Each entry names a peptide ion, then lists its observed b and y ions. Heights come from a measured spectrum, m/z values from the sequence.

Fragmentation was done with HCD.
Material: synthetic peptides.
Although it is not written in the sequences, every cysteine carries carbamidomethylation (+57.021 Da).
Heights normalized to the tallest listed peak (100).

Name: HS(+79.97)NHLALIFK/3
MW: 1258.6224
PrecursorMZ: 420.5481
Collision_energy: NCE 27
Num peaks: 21
147.113 45 y1
278.587 85 b4++
294.181 66 y2
305.065 3 b2
335.129 38 b5++
352.739 3 y6++
370.647 100 b6++
407.265 18 y3
419.107 3 b3
421.268 66 y7++
427.189 81 b7++
478.290 3 y8++
483.731 8 b8++
520.349 31 y4
556.166 53 b4
591.386 78 y5
669.250 3 b5
704.471 27 y6
740.288 15 b6
853.372 22 b7
966.456 5 b8

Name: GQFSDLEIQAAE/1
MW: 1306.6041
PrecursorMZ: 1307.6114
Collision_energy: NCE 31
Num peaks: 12
148.060 7 y1
186.087 55 b2
333.156 29 b3
418.193 18 y4
420.188 11 b4
531.277 9 y5
535.215 34 b5
648.299 53 b6
777.341 100 b7
890.425 44 b8
1018.484 12 b9
1089.521 10 b10

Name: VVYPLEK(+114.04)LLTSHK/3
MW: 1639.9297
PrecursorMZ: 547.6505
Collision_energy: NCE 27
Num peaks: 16
147.113 2 y1
199.144 18 b2
362.207 2 b3
371.204 2 y3
472.251 4 y4
535.304 1 y8++
585.336 3 y5
591.846 3 y9++
640.372 52 y10++
698.420 2 y6
721.904 100 y11++
771.438 11 y12++
940.557 2 y7
1069.600 2 y8
1182.684 1 y9
1279.737 1 y10

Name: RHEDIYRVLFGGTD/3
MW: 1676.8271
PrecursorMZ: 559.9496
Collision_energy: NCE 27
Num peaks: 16
134.045 31 y1
235.092 15 y2
269.622 2 b4++
292.114 2 y3
326.164 1 b5++
423.210 1 b3
485.746 6 b7++
496.204 3 y5
535.281 6 b8++
538.237 12 b4
591.823 36 b9++
665.357 41 b10++
693.867 45 b11++
722.378 100 b12++
772.902 51 b13++
1027.521 1 y9

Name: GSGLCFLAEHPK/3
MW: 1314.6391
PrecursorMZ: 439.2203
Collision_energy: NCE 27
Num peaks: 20
145.061 20 b2
147.113 2 y1
191.116 1 y3++
202.082 1 b3
244.166 35 y2
291.156 6 y5++
315.166 3 b4
347.698 4 y6++
381.224 16 y3
421.232 2 y7++
475.197 6 b5
501.247 33 y8++
510.267 21 y4
557.789 6 y9++
581.304 100 y5
586.300 18 y10++
622.265 6 b6
694.388 45 y6
841.457 26 y7
1001.487 11 y8

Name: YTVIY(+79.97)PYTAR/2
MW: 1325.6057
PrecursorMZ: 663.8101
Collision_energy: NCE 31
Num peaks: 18
175.119 8 y1
246.156 5 y2
265.118 24 b2
304.164 2 y5++
347.204 3 y3
364.187 8 b3
425.678 4 y6++
477.271 3 b4
482.220 36 y7++
510.267 3 y4
531.755 21 y8++
582.278 2 y9++
607.320 100 y5
720.300 1 b5
850.349 85 y6
963.434 84 y7
1062.502 48 y8
1163.550 8 y9

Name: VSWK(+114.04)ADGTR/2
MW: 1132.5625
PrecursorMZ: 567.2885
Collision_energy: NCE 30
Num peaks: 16
175.119 8 y1
187.108 12 b2
276.167 2 y2
333.188 32 y3
373.187 1 b3
381.199 11 y6++
448.215 23 y4
474.238 100 y7++
517.754 50 y8++
519.252 97 y5
615.325 8 b4
686.362 2 b5
761.390 65 y6
801.389 3 b6
947.469 31 y7
1034.501 21 y8

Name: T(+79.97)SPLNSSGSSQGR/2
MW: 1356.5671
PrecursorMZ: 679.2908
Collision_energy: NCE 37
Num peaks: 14
175.119 5 y1
232.140 6 y2
360.199 3 y3
447.231 6 y4
534.263 7 y5
545.268 21 y11++
588.784 2 y12++
591.284 26 y6
678.317 34 y7
765.349 46 y8
879.391 80 y9
992.476 100 y10
1089.528 18 y11
1176.560 11 y12

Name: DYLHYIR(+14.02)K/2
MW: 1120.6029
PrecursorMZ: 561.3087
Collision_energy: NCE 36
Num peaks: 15
147.113 1 y1
279.098 45 b2
317.230 8 y2
365.722 91 y5++
392.182 3 b3
422.264 18 y6++
430.314 25 y3
488.256 2 b7++
503.795 7 y7++
529.241 8 b4
593.377 100 y4
692.304 3 b5
730.436 90 y5
805.388 1 b6
843.520 24 y6

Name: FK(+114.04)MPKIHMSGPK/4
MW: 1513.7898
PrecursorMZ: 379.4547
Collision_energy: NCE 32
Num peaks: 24
147.113 19 y1
244.166 24 y2
260.133 3 y5++
301.187 21 y3
328.663 16 y6++
332.188 4 y9+++
332.853 2 b7+++
385.205 7 y7++
388.219 61 y4
390.214 6 b2
405.544 6 b9+++
449.252 20 y8++
497.779 100 y9++
498.776 25 b7++
519.260 43 y5
521.254 6 b3
563.299 40 y10++
564.296 11 b8++
607.812 7 b9++
656.318 53 y6
769.403 45 y7
897.497 17 y8
994.550 27 y9
996.545 4 b7

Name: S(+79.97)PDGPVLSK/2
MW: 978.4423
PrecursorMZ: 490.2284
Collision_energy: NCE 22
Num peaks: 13
147.113 10 y1
234.145 29 y2
265.058 15 b2
272.179 2 y5++
347.229 22 y3
380.085 6 b3
406.729 40 y8++
437.107 4 b4
543.350 19 y5
600.372 100 y6
633.228 2 b6
715.398 30 y7
812.451 9 y8

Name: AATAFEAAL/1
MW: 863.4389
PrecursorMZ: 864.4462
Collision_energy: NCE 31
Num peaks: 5
244.129 41 b3
315.166 84 b4
462.235 56 b5
591.277 100 b6
662.314 51 b7

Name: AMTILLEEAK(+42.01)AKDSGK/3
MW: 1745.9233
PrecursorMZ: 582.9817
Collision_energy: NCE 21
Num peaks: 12
203.085 12 b2
291.166 2 y3
304.133 6 b3
417.217 3 b4
488.259 2 y9++
530.301 2 b5
552.780 11 y10++
609.322 26 y11++
665.864 46 y12++
722.406 22 y13++
772.930 100 y14++
838.450 4 y15++